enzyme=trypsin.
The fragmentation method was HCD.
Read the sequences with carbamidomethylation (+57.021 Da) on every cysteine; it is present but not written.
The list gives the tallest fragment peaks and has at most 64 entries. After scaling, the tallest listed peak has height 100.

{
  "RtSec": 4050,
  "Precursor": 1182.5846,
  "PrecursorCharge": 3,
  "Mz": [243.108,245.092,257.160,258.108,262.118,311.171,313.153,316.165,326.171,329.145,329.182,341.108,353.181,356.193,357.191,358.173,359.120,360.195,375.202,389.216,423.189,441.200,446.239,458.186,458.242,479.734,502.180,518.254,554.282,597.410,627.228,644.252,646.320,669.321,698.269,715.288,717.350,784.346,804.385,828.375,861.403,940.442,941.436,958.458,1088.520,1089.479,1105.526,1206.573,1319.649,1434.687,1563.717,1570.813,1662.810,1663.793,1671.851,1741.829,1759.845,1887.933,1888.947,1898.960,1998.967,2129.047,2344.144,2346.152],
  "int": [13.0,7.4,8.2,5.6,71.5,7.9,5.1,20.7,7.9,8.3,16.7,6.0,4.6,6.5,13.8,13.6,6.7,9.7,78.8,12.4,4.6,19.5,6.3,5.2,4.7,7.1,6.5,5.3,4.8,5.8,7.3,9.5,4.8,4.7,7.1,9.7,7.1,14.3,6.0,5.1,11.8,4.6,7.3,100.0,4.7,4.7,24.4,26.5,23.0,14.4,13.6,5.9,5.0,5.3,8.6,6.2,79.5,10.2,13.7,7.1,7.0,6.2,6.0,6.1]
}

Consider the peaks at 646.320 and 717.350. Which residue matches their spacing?
Spacing 71.030 -> alanine (A), residue mass 71.037.

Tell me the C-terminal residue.
Arginine, i.e. R.

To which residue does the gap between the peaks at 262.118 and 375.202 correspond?
Subtraction gives 113.084, which matches the residue mass of leucine or isoleucine (L/I) (113.084).

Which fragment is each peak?
389.216,y3
518.254,y4
646.320,y5
717.350,y6
804.385,y7
861.403,y8
958.458,y9
479.734,y9^2+
1105.526,y10
1206.573,y11
1319.649,y12
1434.687,y13
1563.717,y14
1662.810,y15
1759.845,y16
1887.933,y17
2129.047,y19
2344.144,y21
262.118,b2
375.202,b3
446.239,b4
1089.479,b10
940.442,y9-18
941.436,y9-17
1741.829,y16-18
1998.967,y18-17
245.092,b2-17
357.191,b3-18
358.173,b3-17
257.160,int QK
258.108,int QE
311.171,int ISQ-18
313.153,int PGSA
326.171,int PVE
329.145,int DNV
329.182,int ISQ
341.108,int EDN-18
359.120,int EDN
441.200,int PVED
458.186,int EDNV
554.282,int PVEDL
1888.947,y17 isotope

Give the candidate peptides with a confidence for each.
NFLAGEEDNVISQIQKPVEDLTFPGSAQEVDR
Chance of being right: 99%

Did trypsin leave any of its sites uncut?
Zero missed sites.